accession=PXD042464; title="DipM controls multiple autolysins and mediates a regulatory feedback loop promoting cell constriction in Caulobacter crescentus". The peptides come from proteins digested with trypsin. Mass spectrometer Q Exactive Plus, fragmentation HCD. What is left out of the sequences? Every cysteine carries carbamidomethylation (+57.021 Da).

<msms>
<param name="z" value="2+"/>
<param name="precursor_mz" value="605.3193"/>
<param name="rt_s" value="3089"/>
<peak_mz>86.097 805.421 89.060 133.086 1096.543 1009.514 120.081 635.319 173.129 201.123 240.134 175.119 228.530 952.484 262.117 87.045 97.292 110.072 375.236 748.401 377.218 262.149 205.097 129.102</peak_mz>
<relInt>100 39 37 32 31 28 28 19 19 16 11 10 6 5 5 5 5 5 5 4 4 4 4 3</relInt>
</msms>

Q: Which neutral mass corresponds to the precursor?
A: (m/z − 1.00728) × 2 = 1208.624 Da.

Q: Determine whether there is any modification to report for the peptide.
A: The answer is no.

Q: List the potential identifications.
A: ISGFGLMEISR (0.99)

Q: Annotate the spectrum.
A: 175.119 is y1 | 262.149 is y2 | 375.236 is y3 | 635.319 is y5 | 748.401 is y6 | 805.421 is y7 | 952.484 is y8 | 1009.514 is y9 | 1096.543 is y10 | 201.123 is b2 | 240.134 is b3-H2O | 173.129 is a2 | 205.097 is int. GF | 262.117 is int. GFG | 86.097 is immonium L/I | 120.081 is immonium F

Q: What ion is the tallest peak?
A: The peak at m/z 86.097 comes from immonium L/I, that is, the immonium ion of leucine or isoleucine.

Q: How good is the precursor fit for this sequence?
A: m/z calculated: 605.3184. Resulting error: +1.4 ppm.